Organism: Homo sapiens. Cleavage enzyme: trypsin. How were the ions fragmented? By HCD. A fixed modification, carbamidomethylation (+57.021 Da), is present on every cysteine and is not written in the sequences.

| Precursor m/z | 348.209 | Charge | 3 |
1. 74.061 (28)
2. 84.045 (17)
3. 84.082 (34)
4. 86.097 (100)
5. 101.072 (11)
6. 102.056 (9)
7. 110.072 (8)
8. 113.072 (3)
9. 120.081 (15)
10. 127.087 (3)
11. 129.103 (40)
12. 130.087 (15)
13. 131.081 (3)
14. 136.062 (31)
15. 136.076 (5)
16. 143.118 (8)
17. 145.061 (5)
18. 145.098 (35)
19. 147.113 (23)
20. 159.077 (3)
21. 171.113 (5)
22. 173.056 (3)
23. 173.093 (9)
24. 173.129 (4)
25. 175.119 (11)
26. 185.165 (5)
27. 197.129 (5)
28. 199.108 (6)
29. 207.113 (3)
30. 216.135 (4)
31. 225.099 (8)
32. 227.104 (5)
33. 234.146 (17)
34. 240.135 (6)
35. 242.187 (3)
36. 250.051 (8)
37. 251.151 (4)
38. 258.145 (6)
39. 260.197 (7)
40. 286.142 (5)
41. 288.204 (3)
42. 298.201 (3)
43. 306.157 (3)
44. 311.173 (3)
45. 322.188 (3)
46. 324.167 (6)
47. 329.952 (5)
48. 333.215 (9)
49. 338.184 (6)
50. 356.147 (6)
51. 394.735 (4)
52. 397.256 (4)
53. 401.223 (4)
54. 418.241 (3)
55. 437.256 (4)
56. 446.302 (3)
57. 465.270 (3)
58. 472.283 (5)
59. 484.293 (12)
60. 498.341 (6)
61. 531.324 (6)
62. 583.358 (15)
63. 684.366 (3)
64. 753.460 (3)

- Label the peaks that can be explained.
  147.113  y1
74.061  y1++
234.146  y2
333.215  y3
446.302  y4
401.223  y7++
465.270  y8++
242.187  b2
129.103  y1-H2O
130.087  y1-NH3
216.135  y2-H2O
356.147  int. PEE
84.045  E-H2O immonium
84.082  K-NH3 immonium
86.097  L/I immonium
102.056  E immonium

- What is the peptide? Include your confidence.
  LKPEELVSK
Confidence in the match: 99%
Probably mixed in: TADGIVSHLK, 3+, precursor 347.53. Ions: b2 173.093, y2 260.197, y3 397.256, y4 484.293, y5 583.358, y7 753.460